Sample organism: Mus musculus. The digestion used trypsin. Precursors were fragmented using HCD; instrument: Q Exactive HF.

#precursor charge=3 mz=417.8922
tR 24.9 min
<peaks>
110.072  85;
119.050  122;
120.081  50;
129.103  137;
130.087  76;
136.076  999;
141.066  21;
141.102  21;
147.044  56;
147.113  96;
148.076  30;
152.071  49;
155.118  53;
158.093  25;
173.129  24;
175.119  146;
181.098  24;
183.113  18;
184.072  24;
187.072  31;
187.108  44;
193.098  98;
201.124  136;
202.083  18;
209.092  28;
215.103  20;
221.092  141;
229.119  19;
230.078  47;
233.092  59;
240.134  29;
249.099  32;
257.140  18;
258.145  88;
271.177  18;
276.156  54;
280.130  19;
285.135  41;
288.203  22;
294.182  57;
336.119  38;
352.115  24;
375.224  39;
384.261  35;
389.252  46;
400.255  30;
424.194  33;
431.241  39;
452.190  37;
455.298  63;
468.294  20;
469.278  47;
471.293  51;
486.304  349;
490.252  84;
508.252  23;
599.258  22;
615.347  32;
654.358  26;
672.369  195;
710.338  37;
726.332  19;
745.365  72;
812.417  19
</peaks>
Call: KSLAAAGYDVEK, high
Mods: none | Calculated mass: 1250.6507 Da | Mass error: +3.3 ppm | Bonds covered: 7 of 11 | Organism: Mus musculus | Order not shown by the fragments: K1-A4, G7-Y8
Assignments: 147.113 -> y1; 276.156 -> y2; 375.224 -> y3; 490.252 -> y4; 710.338 -> y6; 400.255 -> b4; 471.293 -> b5; 129.103 -> y1-H2O; 130.087 -> y1-NH3; 258.145 -> y2-H2O; 336.119 -> internal-GYD; 136.076 -> imm Y